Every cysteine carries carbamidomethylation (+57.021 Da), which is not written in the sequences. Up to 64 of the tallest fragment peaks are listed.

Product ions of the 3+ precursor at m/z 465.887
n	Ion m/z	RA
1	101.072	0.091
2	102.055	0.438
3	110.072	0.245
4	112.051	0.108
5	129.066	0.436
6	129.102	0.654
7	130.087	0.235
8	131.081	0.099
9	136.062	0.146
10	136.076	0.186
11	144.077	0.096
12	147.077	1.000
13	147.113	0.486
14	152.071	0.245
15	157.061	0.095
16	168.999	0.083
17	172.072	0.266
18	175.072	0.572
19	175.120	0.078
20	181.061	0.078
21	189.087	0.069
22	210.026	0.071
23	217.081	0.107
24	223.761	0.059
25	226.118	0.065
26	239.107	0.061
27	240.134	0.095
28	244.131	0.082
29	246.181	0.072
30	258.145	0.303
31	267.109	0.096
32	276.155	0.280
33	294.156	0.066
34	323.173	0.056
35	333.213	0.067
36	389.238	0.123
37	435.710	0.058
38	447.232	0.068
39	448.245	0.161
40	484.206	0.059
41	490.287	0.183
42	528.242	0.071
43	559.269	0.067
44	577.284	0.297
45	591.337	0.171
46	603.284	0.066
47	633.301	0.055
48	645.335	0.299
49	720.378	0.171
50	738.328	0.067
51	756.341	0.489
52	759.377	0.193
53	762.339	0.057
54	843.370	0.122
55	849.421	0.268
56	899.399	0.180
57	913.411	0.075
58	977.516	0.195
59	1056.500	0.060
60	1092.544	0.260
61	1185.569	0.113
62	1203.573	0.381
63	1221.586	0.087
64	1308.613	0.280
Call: SSEDKEETTIEK (near certain)
Modifications: none; Chemical formula: C56H94N14O27; Bond coverage: 11 of 11; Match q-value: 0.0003; Measured neutral mass: 1394.639 Da; Residues the ladder does not order: none
Assigned peaks: 147.113 is y1 | 276.155 is y2 | 389.238 is y3 | 490.287 is y4 | 591.337 is y5 | 720.378 is y6 | 849.421 is y7 | 977.516 is y8 | 1092.544 is y9 | 1221.586 is y10 | 1308.613 is y11 | 175.072 is b2 | 129.102 is y1-H2O | 130.087 is y1-NH3 | 258.145 is y2-H2O | 1203.573 is y10-H2O | 157.061 is b2-H2O | 147.077 is a2 | 189.087 is internal-SE-CO | 217.081 is internal-SE | 244.131 is internal-DK | 102.055 is imm(E)

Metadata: The study's record names Chlamydomonas reinhardtii and Saccharomyces cerevisiae. Recorded for this sample: material: cell lysate; medium: full medium with 2% glucose; extract: GFP-Trap co-immunoprecipitation, on-bead tryptic digest. enzyme=trypsin. Analysis was carried out on Q Exactive HF. Processing: isotope clusters collapsed and converted to charge 1; other peaks left as measured.